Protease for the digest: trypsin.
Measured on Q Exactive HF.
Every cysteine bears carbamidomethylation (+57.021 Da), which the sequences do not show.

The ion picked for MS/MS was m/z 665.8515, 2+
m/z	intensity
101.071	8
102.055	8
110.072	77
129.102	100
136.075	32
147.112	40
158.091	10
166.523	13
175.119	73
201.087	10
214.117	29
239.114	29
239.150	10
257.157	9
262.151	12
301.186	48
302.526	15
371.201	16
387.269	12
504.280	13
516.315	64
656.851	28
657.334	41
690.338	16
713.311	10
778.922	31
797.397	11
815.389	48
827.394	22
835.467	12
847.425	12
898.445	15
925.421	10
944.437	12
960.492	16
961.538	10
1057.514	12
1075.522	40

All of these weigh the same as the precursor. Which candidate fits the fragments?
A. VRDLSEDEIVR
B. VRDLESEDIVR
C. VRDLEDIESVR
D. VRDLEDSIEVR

It's A: VRDLSEDEIVR. The b and y ion matches total 10 for A, 8 for B, 6 for C and 8 for D.

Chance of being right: 0.99
Fragment matches: 175.12 is y1 +R, 387.27 is y3 +IV, 516.32 is y4 +E, 847.43 is y7 +SED, 960.49 is y8 +L, 1075.52 is y9 +D, 371.20 is b3 +VRD, 815.39 is b7, 944.44 is b8 +E, 1057.51 is b9 +I, 158.09 is y1-17, 257.16 is y2-17, 239.15 is b2-17, 656.85 is p-18(2+), 657.33 is p-17(2+), 102.06 is Imm-E